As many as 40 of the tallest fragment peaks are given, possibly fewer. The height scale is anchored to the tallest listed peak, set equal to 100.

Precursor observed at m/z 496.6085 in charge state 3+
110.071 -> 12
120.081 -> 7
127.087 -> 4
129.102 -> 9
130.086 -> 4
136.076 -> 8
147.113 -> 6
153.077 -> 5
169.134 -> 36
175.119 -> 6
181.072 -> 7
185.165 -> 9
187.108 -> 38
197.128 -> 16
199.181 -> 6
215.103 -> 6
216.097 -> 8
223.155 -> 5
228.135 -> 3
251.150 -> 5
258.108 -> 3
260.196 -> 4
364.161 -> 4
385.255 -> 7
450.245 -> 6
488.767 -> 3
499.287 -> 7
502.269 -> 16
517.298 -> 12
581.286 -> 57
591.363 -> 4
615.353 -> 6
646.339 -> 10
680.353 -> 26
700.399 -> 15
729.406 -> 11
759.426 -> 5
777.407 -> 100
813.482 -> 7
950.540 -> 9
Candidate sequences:
* KMEIINLEEQIK	99%
Modified residues: none
Cleavages seen: 7 of 11
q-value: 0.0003
Neutral mass: 1486.804 Da
Labelled peaks:
110.071 -> 12 <none>
120.081 -> 7 <none>
127.087 -> 4 <none>
129.102 -> 9 <y1-H2O>
130.086 -> 4 <y1-NH3>
136.076 -> 8 <none>
147.113 -> 6 <y1>
153.077 -> 5 <none>
169.134 -> 36 <none>
175.119 -> 6 <none>
181.072 -> 7 <none>
185.165 -> 9 <none>
187.108 -> 38 <none>
197.128 -> 16 <none>
199.181 -> 6 <none>
215.103 -> 6 <none>
216.097 -> 8 <none>
223.155 -> 5 <none>
228.135 -> 3 <none>
251.150 -> 5 <none>
258.108 -> 3 <none>
260.196 -> 4 <y2>
364.161 -> 4 <none>
385.255 -> 7 <none>
450.245 -> 6 <none>
488.767 -> 3 <none>
499.287 -> 7 <y4-H2O>
502.269 -> 16 <b4>
517.298 -> 12 <y4>
581.286 -> 57 <none>
591.363 -> 4 <none>
615.353 -> 6 <b5>
646.339 -> 10 <y5>
680.353 -> 26 <none>
700.399 -> 15 <none>
729.406 -> 11 <none>
759.426 -> 5 <y6>
777.407 -> 100 <none>
813.482 -> 7 <none>
950.540 -> 9 <none>

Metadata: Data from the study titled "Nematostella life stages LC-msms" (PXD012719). Taxon: Nematostella vectensis. Enzymatic digestion was performed using trypsin. Measurements were performed with Q Exactive as the instrument. Fragment peaks have been charge-reduced to 1+ wherever their charge could be determined.